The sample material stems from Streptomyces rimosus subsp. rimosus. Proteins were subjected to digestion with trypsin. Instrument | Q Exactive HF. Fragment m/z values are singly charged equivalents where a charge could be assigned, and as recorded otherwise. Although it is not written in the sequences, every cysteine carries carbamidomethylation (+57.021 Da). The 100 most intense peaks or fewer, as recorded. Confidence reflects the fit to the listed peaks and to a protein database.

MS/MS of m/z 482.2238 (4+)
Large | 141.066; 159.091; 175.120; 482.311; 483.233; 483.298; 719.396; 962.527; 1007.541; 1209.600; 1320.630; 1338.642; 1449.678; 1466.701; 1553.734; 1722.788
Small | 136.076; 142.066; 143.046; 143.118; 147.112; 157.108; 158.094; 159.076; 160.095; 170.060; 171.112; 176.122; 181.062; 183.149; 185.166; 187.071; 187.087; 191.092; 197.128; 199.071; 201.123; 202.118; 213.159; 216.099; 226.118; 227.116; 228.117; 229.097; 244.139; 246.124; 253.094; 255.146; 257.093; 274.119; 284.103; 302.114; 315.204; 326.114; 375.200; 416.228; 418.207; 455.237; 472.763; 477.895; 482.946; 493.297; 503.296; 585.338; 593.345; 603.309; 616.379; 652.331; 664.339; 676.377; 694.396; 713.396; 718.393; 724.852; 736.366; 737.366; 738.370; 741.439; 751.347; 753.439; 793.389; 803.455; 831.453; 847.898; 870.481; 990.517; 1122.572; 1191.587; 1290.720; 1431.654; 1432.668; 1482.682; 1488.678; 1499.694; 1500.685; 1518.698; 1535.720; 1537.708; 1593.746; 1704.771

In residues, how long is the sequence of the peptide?
16 residues long.

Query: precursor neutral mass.
1924.866 Da [(m/z − 1.00728) × 4].

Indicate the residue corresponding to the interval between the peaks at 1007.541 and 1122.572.
The gap comes to 115.031. The residue that fits is aspartate (D), residue mass 115.027.

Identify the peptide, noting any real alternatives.
ADWSQESDHERPLAER (secure)

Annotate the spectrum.
y13 (1553.73), y8 (1007.54), y11 (1338.64), y12-NH3 (1449.68), imm W (159.09), y10 (1209.60), y1 (175.12), y11-H2O (1320.63), y12 (1466.70), y14-NH3 (1722.79), WS internal (274.12), a2 (159.08), y5 (585.34), y13-H2O (1535.72), b2 (187.07), y7 (870.48), y9 (1122.57), SQ internal (216.10), y6 (741.44), imm W iso1 (160.10), y10-H2O (1191.59), DH internal (253.09), y8-NH3 (990.52), y1-NH3 (158.09), y12-H2O²⁺ (724.85), DW internal (302.11), y3 (375.20), WS-CO internal (246.12), y1-H2O (157.11), y1 iso1 (176.12)